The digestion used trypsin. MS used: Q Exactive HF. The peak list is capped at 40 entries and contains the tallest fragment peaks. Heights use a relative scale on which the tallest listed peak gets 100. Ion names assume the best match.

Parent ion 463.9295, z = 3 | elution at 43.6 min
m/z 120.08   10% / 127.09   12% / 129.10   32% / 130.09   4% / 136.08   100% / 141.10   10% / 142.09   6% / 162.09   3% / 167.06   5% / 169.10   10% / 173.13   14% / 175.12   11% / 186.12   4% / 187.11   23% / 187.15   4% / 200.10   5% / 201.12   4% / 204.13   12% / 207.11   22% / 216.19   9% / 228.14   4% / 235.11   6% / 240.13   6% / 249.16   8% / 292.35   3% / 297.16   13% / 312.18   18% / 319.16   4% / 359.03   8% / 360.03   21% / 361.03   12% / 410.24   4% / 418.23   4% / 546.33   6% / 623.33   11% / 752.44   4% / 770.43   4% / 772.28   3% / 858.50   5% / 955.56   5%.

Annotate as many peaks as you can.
[(129.10, "y1-H2O"), (130.09, "y1-NH3"), (136.08, "immonium Y"), (141.10, "int PA-CO"), (169.10, "int PA"), (173.13, "int SL-CO"), (186.12, "y2-H2O"), (187.11, "y2-NH3"), (200.10, "int AQ"), (201.12, "int SL"), (204.13, "y2"), (207.11, "a2"), (235.11, "b2"), (297.16, "int PAQ"), (319.16, "y3"), (410.24, "int LPAQ"), (418.23, "y4"), (546.33, "y5"), (770.43, "y7-NH3"), (858.50, "y8"), (955.56, "y9")]

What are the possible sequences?
YASLPAQLKVDGK
Chance of being right: 99%
Lower-ranked matches: none close

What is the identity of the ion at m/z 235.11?
For m/z 235.11, the assignment is b2: the first 2 residues (YA), charge 1+.